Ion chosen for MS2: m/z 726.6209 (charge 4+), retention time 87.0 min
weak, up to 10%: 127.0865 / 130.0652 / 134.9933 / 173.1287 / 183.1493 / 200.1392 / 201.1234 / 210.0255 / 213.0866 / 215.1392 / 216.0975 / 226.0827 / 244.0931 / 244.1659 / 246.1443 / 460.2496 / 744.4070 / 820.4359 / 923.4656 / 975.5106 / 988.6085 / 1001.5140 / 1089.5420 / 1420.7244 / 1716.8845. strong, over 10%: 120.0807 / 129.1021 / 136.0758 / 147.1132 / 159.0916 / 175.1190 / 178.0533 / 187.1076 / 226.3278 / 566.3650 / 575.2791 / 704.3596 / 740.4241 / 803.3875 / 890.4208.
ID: KGISLNMEQWSQLKEQISDIDDAVR (0.90)
Chemical formula: C124H203N35O43S | Theoretical neutral mass: 2902.4495 Da | Error: +1.7 ppm | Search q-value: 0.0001 | Protein's organism: Rattus norvegicus | Order not shown by the fragments: K1-M7, E8-Q9, S11-I17, D19-I20, D22-V24
Matched peaks: 159.0916 [Imm-W] | 175.1190 [y1] | 460.2496 [y4] | 575.2791 [y5] | 744.4070 [b7] | 803.3875 [y7] | 890.4208 [y8] | 1001.5140 [b9] | 1716.8845 [y15]

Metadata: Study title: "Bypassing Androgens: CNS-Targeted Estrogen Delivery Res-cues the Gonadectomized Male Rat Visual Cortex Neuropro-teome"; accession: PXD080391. The sample was taken from Rattus norvegicus. The sample: strain: Brown Norway; material: visual cortex. Digested with trypsin. Note that the instrument was Orbitrap Exploris 480.